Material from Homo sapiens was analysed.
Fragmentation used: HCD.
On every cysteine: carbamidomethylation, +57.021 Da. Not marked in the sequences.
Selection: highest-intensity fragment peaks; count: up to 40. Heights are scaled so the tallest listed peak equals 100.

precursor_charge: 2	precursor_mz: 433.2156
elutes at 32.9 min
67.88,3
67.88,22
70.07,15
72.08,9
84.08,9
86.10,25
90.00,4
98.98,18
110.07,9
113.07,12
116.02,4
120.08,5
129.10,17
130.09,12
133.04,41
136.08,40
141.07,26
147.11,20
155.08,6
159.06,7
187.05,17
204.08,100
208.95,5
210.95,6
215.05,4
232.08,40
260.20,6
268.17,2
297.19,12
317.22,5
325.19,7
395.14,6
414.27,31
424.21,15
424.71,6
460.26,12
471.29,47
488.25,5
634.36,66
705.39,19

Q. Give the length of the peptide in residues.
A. Number of residues: 8.

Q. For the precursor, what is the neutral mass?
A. 864.417 Da [(m/z − 1.00728) × 2].

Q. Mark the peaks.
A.
imm. P 70.07
imm. K-NH3 84.08
imm. L/I 86.10
y1-H2O 129.10
y1-NH3 130.09
a1 133.04
imm. Y 136.08
y1 147.11
internal GP 155.08
a2 204.08
b2 232.08
y2 260.20
internal PGL 268.17
y3 317.22
internal GPGL 325.19
b3 395.14
y4 414.27
p-H2O++ 424.21
p-NH3++ 424.71
y5 471.29
y6 634.36
y7 705.39

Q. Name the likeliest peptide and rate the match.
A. CAYGPGLK
Chance of being right: 99%

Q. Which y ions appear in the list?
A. y1, y2, y3, y4, y5, y6 and y7.

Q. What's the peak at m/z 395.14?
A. For m/z 395.14, the assignment is b3: the first 3 residues (CAY), charge 1+.

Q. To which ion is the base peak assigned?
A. m/z 204.08 is identified as a2, representing the first 2 residues (CA), charge 1+, minus CO.

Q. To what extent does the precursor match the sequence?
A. Calc. m/z 433.2155, error +0.3 ppm.